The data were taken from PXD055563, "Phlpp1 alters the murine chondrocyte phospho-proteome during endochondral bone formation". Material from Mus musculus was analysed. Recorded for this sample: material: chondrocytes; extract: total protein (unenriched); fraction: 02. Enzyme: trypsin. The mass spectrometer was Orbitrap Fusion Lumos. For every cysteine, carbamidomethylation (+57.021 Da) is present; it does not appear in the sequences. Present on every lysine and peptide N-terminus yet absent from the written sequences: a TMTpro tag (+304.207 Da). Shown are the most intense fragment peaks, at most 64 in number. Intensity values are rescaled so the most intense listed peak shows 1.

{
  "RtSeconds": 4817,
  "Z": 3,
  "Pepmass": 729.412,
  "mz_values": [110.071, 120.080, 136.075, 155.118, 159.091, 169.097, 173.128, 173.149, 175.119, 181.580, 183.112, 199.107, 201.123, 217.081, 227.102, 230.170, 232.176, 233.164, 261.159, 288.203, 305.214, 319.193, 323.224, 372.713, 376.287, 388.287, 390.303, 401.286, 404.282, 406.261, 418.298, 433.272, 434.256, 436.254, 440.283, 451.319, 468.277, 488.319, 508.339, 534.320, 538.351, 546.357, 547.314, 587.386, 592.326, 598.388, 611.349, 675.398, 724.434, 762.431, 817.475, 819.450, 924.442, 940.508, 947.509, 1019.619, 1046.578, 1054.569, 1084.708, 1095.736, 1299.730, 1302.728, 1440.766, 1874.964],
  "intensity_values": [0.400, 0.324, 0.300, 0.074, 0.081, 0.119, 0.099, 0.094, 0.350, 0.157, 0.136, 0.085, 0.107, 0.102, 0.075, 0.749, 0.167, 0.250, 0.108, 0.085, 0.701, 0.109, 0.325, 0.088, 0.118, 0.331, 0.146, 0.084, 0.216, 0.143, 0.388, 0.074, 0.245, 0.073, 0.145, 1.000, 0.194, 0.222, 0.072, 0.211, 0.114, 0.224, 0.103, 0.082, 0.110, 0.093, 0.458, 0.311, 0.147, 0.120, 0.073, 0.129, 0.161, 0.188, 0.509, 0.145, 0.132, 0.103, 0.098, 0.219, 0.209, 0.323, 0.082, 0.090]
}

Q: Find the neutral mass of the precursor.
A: (m/z − 1.00728) × 3 = 2185.214 Da.

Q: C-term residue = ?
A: K = lysine.

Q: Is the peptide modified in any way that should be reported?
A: Negative.

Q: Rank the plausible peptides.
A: LQESGQVTVSELCK
Estimated probability: 90%
Could also be: nothing close

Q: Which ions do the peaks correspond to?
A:
m/z 451.319: y1
m/z 611.349: y2
m/z 724.434: y3
m/z 940.508: y5
m/z 418.298: b1
m/z 546.357: b2
m/z 675.398: b3
m/z 762.431: b4
m/z 819.450: b5
m/z 947.509: b6
m/z 1046.578: b7
m/z 390.303: a1
m/z 305.214: cleaved tag

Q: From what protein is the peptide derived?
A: E3 UFM1-protein ligase 1 (Ufl1, Q8CCJ3), residues 131 to 144.

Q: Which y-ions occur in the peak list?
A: y1, y2, y3 and y5.